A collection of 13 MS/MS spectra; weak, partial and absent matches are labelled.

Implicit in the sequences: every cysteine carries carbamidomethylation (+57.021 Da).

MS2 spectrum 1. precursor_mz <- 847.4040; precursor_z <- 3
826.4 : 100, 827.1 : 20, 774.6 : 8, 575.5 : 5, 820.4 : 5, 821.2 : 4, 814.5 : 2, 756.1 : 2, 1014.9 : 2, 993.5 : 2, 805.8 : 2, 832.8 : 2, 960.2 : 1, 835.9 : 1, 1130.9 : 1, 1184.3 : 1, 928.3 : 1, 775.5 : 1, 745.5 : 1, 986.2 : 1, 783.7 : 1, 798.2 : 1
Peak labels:
mz,ion
575.5,y(9)++
774.6,y(12)++ +LRE
ID: AGM(ox)GYTGSHDLRELREEAQFTR
P(correct): 0.60
Not ruled out: none of these - 0.40

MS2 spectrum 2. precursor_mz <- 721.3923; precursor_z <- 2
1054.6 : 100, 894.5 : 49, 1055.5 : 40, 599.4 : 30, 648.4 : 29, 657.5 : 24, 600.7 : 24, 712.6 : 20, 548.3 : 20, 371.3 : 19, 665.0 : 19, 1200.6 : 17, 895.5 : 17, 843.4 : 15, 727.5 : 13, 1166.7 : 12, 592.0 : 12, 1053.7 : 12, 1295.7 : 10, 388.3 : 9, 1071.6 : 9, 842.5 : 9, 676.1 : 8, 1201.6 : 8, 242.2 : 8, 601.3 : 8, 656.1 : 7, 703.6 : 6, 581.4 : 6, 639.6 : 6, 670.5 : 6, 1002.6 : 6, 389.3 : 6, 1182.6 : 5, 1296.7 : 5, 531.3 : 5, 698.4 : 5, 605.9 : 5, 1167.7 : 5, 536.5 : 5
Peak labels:
mz,ion
389.3,y(3) +IEK
599.4,y(5) +PL
843.4,b(7)
1053.7,b(9) +PL
1166.7,b(10) +I
1295.7,b(11) +E
648.4,b(11)++
371.3,y(3)-H2O
581.4,y(5)-H2O
712.6,parent-H2O++
1296.7,b(11) isotope
ID: HHPLTQEPLIEK
P(correct): 0.75
Not ruled out: HHLPTQEPLIEK - 0.10

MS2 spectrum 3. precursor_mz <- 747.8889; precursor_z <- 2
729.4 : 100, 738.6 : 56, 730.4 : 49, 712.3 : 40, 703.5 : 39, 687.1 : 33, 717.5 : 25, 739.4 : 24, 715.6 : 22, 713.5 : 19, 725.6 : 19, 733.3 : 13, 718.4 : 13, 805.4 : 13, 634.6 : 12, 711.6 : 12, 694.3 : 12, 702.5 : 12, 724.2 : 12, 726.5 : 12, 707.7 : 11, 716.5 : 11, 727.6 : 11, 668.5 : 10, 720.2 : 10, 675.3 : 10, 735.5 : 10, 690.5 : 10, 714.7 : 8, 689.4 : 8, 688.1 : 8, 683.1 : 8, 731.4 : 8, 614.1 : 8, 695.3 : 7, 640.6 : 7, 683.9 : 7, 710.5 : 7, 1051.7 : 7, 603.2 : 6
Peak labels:
mz,ion
668.5,y(5)
805.4,y(6) +H
1051.7,y(8) +FV
634.6,y(10)++ +SE
690.5,b(6)
738.6,parent-H2O++
ID: KVSEFVHTYTQR
P(correct): 0.90
PTMs: none | Formula: C67H103N19O20 | Taxon: Staphylococcus aureus | Order taken from the database: K1-V2, S3-E4, F5-V6, T8-R12

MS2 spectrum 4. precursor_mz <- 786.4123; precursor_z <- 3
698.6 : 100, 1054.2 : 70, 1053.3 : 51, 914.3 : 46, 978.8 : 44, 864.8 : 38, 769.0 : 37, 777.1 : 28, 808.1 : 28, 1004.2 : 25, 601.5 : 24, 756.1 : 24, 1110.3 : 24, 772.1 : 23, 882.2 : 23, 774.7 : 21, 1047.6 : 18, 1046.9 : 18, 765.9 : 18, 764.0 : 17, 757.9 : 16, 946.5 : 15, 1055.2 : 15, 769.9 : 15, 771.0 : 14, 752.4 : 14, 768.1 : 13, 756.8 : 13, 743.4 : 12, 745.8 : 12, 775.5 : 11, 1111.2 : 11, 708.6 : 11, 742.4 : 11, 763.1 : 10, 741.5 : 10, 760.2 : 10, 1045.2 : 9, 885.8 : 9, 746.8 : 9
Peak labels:
mz,ion
601.5,y(10)++
808.1,y(14)++
864.8,y(15)++ +I
914.3,y(16)++ +V
698.6,y(18)+++ +HE
743.4,b(6)
885.8,b(15)++
978.8,y(17)++ or b(17)++
ID: TYHEVIAINDERQTVSVLNR
P(correct): 0.90
PTMs: none | Formula: C101H165N31O34 | Order taken from the database: T1-Y2, H3-E4, A7-D10, E11-V15, S16-R20

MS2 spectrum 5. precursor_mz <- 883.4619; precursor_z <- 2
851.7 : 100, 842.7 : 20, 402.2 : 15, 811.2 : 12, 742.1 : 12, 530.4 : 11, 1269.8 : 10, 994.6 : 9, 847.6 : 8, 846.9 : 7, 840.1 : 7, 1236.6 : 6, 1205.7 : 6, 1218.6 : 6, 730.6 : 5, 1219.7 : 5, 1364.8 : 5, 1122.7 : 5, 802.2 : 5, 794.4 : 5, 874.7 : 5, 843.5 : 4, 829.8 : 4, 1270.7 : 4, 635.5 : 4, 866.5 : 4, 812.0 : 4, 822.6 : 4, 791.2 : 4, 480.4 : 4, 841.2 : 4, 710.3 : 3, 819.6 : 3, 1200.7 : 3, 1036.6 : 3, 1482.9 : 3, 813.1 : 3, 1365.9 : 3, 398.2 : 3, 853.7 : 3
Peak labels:
mz,ion
402.2,y(4)
530.4,y(5) +K
730.6,y(7) +TV
994.6,y(9) +TY
1122.7,y(10) +Q
1269.8,y(11) +M(ox)
635.5,y(11)++
1482.9,y(13) +NV
742.1,y(13)++
840.1,y(15)++ +PV
398.2,b(4)
1036.6,b(9)
1236.6,b(11) +TV
1364.8,b(12) +K
480.4,b(5)-NH3
1218.6,b(11)-H2O
874.7,parent-H2O++
1270.7,y(11) isotope
1365.9,b(12) isotope
ID: SPVNVM(ox)QTYTVKPGTK
P(correct): 0.99
PTMs: oxidation on M6 | Formula: C77H128N20O25S | Order taken from the database: P2-V3, T8-Y9, T10-V11, P13-K16

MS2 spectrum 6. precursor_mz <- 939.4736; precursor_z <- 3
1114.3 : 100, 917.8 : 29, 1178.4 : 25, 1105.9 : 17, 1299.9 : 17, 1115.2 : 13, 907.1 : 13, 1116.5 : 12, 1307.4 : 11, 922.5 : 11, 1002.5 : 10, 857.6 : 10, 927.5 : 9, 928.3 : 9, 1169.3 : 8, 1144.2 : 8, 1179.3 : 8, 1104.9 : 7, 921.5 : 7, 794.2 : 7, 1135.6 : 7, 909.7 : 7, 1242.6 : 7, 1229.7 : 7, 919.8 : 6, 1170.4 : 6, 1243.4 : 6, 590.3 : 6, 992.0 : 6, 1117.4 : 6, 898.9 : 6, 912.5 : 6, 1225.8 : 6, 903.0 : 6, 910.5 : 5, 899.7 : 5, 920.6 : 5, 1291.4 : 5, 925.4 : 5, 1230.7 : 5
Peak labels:
mz,ion
1002.5,y(8)
1116.5,y(9) +N
1229.7,y(10) +I
857.6,y(14)++
907.1,y(15)++ +V
1114.3,y(19)++
1178.4,y(20)++ +Q
1242.6,y(21)++ +E
1299.9,y(22)++ +N
590.3,b(5)
1144.2,b(20)++
1225.8,b(21)++ +Y
1307.4,b(22)++ +Y
927.5,y(7)-H2O or b(17)-H2O++
1117.4,y(9) isotope
1230.7,y(10) isotope
ID: AFNEQPFAVVKEQVINGQTWYYGK
P(correct): 0.99
PTMs: none | Formula: C132H190N32O37 | Order taken from the database: A1-F2, P6-V9, K11-V14, G17-W20, G23-K24

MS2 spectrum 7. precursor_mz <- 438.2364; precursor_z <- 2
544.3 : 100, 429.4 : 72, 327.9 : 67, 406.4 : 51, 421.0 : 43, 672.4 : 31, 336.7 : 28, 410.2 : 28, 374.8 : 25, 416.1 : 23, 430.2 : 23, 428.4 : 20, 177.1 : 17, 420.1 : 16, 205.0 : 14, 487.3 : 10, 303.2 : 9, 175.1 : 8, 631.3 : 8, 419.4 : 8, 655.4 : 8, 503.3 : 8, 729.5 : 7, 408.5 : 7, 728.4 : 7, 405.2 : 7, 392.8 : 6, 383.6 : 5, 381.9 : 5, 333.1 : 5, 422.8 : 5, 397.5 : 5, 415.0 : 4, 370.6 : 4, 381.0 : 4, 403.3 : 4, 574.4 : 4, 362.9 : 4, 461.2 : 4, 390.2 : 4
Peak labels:
mz,ion
503.3,b(4)
429.4,parent-H2O++
ID: QDMQLIK
P(correct): 0.45
Not ruled out: none of these - 0.55

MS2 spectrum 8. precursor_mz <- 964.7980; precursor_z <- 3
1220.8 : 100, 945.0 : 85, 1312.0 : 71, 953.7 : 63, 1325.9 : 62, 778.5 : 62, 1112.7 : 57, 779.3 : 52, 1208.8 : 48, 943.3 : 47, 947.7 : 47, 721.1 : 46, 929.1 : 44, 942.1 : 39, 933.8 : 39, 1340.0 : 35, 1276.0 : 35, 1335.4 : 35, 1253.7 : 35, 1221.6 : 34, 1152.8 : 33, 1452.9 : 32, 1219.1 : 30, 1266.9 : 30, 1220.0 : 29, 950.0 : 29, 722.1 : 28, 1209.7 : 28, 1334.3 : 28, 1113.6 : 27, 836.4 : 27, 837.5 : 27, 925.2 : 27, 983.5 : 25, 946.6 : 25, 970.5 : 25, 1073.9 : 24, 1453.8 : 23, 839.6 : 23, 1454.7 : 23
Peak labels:
mz,ion
836.4,y(7)
1208.8,y(11)
1452.9,y(13) +DE
1276.0,y(24)++
839.6,b(8)
970.5,b(9) +M
721.1,b(14)++
778.5,b(15)++ +D
1112.7,b(11) or y(21)++
1209.7,y(11) isotope
1453.8,y(13) isotope
ID: GREDNPGIMAASKIDEGTDVNFGELTR
P(correct): 0.90
PTMs: none | Formula: C120H194N36O45S | Taxon: Staphylococcus aureus | Order taken from the database: G1-E3, D4-I8, A10-I14, G17-V20, N21-R27

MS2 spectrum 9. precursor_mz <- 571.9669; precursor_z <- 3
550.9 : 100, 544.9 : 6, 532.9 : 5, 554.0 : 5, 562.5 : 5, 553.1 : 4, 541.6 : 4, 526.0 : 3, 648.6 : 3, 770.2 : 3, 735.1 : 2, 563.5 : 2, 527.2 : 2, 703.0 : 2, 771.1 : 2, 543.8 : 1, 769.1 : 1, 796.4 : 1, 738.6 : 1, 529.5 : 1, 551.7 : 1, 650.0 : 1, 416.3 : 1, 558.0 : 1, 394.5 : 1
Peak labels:
mz,ion
648.6,y(11)++
735.1,b(12)++
ID: RM(ox)DRFTQYAIVAAR
P(correct): 0.90
PTMs: oxidation on M2 | Formula: C74H120N24O21S | Order taken from the database: R1-D3, R4-A12, A13-R14

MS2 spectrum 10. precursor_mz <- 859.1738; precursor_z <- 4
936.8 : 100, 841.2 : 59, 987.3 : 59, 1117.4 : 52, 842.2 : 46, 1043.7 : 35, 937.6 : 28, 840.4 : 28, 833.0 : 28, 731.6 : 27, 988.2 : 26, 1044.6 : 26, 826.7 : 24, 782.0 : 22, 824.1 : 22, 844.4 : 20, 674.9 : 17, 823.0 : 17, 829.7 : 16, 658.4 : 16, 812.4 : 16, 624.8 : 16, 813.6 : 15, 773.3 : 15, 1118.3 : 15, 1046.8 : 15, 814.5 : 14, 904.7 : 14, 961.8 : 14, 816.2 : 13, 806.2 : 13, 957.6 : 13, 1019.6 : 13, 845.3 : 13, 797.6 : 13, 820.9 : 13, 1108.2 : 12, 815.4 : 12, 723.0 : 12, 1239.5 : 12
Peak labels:
mz,ion
936.8,y(16)++
624.8,y(16)+++
987.3,y(17)++ +T
1043.7,y(18)++ +L
1117.4,y(19)++ +F
1239.5,y(21)++ +PF
826.7,y(21)+++
957.6,b(9)
674.9,b(12)++ +PFF
731.6,b(13)++ +L
782.0,b(14)++ +T
ID: RSENGVISNPFFLTPEESVYEAEALMGKYR
P(correct): 0.60
Not ruled out: none of these - 0.40

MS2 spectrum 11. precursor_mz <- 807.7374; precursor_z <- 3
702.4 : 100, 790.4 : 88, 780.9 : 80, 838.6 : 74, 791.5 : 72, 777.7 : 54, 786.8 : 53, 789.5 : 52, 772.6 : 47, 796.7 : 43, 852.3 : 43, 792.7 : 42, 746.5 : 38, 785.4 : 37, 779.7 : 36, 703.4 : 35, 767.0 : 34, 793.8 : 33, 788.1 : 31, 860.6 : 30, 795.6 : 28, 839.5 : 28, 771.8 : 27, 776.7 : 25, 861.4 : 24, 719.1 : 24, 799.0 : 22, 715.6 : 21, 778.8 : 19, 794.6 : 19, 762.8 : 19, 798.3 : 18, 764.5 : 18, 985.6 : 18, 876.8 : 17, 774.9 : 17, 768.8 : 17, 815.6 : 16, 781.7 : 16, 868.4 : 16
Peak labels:
mz,ion
702.4,y(6)
815.6,y(7) +L
985.6,y(9) +GL
790.4,y(14)++
838.6,y(15)++ +P
746.5,b(6)
719.1,b(12)++
860.6,b(15)++ +GLL
703.4,y(6) isotope
ID: NNKNFQPM(ox)NANFGLLPSLETR
P(correct): 0.90
PTMs: oxidation on M8 | Formula: C105H165N31O33S | Taxon: Staphylococcus aureus | Order taken from the database: N1-Q6, M8-F12, G13-L14, P16-R21

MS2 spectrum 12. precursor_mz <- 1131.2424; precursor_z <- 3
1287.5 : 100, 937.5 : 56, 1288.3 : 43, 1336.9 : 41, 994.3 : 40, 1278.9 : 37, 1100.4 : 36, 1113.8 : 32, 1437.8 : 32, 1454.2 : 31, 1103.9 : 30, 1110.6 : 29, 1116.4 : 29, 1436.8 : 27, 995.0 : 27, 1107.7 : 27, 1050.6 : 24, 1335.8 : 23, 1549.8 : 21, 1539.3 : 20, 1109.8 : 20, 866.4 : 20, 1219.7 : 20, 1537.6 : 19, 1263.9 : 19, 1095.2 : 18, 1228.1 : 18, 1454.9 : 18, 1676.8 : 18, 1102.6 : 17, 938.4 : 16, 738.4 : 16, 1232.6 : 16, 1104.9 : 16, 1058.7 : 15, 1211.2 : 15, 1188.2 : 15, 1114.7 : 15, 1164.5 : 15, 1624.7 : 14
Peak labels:
mz,ion
738.4,y(7)
866.4,y(8) +Q
937.5,y(9) +A
1050.6,y(10) +I
1335.8,y(13) +GNN
1436.8,y(14) +T
1549.8,y(15) +L
1287.5,y(24)++
1336.9,y(25)++ +V
1454.2,y(27)++ +SM(ox)
1539.3,y(29)++ +GL
1102.6,b(10)
1228.1,b(23)++
1263.9,b(24)++ +A
1537.6,b(29)++
1232.6,a(12)
938.4,y(9) isotope
ID: SNNGLSM(ox)VPWGTKNQVILTGNNIAQGTFNATK
P(correct): 0.90
PTMs: oxidation on M7 | Formula: C146H235N43O48S | Order taken from the database: S1-N3, G4-L5, S6-M7, P9-W10, G11-I17, G20-N22, G26-N29, A30-K32

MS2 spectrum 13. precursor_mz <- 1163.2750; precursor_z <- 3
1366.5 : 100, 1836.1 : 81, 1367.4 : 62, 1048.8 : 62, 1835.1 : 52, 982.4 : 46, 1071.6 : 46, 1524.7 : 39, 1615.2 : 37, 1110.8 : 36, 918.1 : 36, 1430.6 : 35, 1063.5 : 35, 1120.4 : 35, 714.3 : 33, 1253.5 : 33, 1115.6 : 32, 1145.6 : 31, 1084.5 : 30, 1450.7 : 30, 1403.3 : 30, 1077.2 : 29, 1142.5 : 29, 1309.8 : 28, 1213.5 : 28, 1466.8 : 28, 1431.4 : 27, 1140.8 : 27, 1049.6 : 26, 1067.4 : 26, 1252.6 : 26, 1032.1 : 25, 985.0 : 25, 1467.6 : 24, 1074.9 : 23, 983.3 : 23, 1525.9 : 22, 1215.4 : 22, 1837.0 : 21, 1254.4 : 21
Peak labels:
mz,ion
1063.5,y(8)
1835.1,y(16)
918.1,y(16)++
982.4,y(17)++ +K
1067.4,y(19)++ +AV
1252.6,y(23)++
1366.5,y(25)++ +DL
1430.6,y(26)++ +K
1048.8,y(29)+++ +VNA
1110.8,y(30)+++ +W
714.3,b(14)++
1213.5,b(24)++
1615.2,b(30)++
1077.2,b(30)+++
ID: TGWVNAKDLTAPTAVKPTTSAAKDYNYTYVIK
P(correct): 0.90
PTMs: none | Formula: C159H247N39O49 | Order taken from the database: T1-G2, V4-A6, D8-L9, T10-T13, P17-D24, Y25-V30, I31-K32

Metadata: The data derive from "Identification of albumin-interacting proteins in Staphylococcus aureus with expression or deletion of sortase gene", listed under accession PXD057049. The analysed material came from Staphylococcus aureus. Sample details: genotype: wild type; treatment: albumin bait; extract: albumin pull-down. Proteolytic enzyme: trypsin. Fragment spectra were generated by CID and measured on LTQ Orbitrap Elite. The fragment scans are low resolution (about ±0.5 m/z).